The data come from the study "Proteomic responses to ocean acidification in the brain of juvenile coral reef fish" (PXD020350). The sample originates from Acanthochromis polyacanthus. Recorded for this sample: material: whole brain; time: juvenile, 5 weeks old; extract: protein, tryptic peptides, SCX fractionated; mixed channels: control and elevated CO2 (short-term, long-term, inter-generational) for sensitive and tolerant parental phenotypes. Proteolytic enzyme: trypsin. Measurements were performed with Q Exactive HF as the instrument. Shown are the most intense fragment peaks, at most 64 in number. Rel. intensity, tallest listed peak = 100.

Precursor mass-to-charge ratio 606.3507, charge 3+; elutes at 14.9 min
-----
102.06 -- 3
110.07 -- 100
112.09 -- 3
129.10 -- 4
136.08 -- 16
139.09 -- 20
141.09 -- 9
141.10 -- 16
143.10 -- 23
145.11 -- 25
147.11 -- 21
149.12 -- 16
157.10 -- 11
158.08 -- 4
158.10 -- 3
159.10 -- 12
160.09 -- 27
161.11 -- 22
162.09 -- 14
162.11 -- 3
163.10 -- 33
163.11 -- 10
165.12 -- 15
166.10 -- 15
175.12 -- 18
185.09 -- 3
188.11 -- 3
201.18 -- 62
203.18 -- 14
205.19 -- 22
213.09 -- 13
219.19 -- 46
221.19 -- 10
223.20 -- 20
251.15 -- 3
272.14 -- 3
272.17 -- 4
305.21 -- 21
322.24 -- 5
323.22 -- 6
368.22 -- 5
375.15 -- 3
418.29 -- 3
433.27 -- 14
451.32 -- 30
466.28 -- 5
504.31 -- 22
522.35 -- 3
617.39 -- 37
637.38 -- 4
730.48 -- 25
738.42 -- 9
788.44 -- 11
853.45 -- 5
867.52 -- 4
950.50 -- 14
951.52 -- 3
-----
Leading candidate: (+304.21)-QAIIHPDTGEK(+304.21), secure, 99%
Modifications: an iTRAQ 8-plex tag on the N-terminus and an iTRAQ 8-plex tag on K11 | Monoisotopic mass: 1816.0304 Da | Backbone bonds with an ion: 9 of 10
Labelled peaks:
102.06 → imm(E)
110.07 → imm(H)
305.21 → intact tag
433.27 → b1
451.32 → y1
504.31 → b2
617.39 → b3
637.38 → y3
730.48 → b4
738.42 → y4
853.45 → y5
867.52 → b5
950.50 → y6